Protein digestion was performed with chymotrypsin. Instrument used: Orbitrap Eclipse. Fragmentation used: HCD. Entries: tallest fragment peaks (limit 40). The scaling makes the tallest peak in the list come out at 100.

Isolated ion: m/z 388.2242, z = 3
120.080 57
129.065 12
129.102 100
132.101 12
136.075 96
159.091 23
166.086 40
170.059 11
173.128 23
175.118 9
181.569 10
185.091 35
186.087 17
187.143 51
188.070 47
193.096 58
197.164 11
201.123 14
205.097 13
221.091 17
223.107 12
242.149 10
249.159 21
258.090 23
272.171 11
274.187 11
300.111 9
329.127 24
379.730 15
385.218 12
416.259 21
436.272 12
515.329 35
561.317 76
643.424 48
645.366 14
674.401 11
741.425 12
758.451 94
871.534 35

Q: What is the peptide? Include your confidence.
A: AGYIDKVRQL 0.99

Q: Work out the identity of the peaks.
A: b2 (129.065), y1 (132.101), imm(Y) (136.075), y2-18 (242.149), y6(2+) (379.730), y3 (416.259), y7(2+) (436.272), y4 (515.329), y5 (643.424), y6-17 (741.425), y6 (758.451), y7 (871.534)

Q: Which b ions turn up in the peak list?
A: b2.

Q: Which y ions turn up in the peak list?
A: y1, y3, y4, y5, y6 and y7.

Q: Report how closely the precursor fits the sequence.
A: m/z (calc) = 388.2241; error = +0.1 ppm.

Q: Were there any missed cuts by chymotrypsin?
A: Missed cleavages: 1; C-terminal to Y3.